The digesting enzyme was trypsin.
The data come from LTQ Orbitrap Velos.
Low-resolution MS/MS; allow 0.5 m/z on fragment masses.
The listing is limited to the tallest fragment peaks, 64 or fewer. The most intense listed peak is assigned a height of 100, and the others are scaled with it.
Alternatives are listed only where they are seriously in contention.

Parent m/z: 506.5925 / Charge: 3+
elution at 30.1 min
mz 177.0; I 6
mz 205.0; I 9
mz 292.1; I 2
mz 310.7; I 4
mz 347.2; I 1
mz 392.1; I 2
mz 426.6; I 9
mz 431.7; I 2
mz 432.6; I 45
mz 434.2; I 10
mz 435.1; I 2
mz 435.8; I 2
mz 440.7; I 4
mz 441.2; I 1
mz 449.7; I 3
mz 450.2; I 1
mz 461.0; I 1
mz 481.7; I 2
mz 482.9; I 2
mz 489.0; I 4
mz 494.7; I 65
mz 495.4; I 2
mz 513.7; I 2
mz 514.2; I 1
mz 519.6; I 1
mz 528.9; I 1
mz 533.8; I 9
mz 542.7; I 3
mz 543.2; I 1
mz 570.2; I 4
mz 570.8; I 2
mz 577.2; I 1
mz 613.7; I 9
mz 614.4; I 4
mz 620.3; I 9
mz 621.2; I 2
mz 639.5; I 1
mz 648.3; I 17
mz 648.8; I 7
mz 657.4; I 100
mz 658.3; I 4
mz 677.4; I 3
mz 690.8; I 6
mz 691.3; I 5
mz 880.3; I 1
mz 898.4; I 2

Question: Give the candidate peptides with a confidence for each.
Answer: GFSSLKDYWSTVK (near certain)

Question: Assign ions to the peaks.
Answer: 177.0 -> a2, 205.0 -> b2, 292.1 -> b3, 432.6 -> y11-H2O+++, 434.2 -> y4, 435.1 -> y4 iso1, 533.8 -> b9-H2O++, 542.7 -> b9++, 570.2 -> y9++, 613.7 -> y10++, 620.3 -> y5 or b6, 648.3 -> y11-H2O++, 657.4 -> y11++, 677.4 -> b12-H2O++

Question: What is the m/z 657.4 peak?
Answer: mz=657.4; ion=y11++; description=the last 11 residues (SSLKDYWSTVK), charge 2+